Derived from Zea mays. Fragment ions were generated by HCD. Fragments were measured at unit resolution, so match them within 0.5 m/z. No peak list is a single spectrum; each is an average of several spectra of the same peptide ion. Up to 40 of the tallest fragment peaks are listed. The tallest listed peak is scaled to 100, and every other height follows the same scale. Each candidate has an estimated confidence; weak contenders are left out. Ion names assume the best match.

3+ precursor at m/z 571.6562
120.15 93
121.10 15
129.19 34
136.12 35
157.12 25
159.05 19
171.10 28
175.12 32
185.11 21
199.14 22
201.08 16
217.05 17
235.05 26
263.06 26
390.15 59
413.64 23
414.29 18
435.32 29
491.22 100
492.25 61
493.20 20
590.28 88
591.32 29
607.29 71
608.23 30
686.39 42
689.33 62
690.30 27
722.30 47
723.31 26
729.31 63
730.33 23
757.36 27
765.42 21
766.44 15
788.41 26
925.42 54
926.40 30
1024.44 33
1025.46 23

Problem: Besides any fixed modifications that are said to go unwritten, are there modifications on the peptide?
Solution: No, nothing to report.

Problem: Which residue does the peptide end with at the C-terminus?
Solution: Arginine, R.

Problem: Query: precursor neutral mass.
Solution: By the relation M = (m/z − 1.00728) × 3, M is 1711.947 Da.

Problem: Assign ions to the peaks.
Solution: 175.12 (y1+); 390.15 (y4+); 491.22 (y5+); 590.28 (y6+); 689.33 (y7+); 788.41 (y8+); 729.31 (b7+); 413.64 (b8++); 925.42 (b9+); 1024.44 (b10+); 157.12 (y1-H2O+); 435.32 (y9-H2O++); 159.05 (a2+); 591.32 (y6+ M+1); 690.30 (y7+ M+1); 730.33 (b7+ M+1); 926.40 (b9+ M+1); 1025.46 (b10+ M+1)

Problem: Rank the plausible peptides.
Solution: DATKLEAPVVVVTGASR
Reliability: 0.98

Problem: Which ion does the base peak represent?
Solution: Assignment for m/z 491.22: y5+, i.e. the last 5 residues (TGASR), charge 1+.